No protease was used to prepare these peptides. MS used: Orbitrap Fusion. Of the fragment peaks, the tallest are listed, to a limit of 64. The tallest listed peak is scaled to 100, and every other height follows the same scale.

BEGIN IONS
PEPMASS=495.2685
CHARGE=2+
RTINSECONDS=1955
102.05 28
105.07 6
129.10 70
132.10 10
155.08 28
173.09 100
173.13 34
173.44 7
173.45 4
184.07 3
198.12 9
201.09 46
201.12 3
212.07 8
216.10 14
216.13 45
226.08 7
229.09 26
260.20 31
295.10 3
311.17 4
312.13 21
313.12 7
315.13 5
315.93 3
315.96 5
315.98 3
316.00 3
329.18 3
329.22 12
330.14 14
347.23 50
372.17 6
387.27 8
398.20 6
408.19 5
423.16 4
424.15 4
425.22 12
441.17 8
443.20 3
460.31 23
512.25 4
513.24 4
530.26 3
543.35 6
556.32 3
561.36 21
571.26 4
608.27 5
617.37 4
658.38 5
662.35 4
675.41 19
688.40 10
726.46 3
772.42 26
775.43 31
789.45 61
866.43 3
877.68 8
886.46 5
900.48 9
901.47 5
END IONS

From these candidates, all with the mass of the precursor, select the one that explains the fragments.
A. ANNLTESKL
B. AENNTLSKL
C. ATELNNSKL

B, i.e. AENNTLSKL. b and y ion matches: 3 for A, 9 for B and 5 for C.

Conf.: 99%
Annotated peaks: y1 (132.10), y2 (260.20), y3 (347.23), y4 (460.31), y5 (561.36), y6 (675.41), y7 (789.45), b2 (201.09), b3 (315.13), y3-H2O (329.22), y5-H2O (543.35), y6-NH3 (658.38), y7-NH3 (772.42), y8-H2O (900.48), y8-NH3 (901.47), a2 (173.09), internal-LS-CO (173.13), internal-SK-H2O (198.12), internal-LS (201.12), internal-NT (216.10), internal-SK (216.13), internal-NN (229.09), internal-NTL-H2O (311.17), internal-NNT-H2O (312.13), internal-NTL (329.18), internal-NNT (330.14), imm. E (102.05)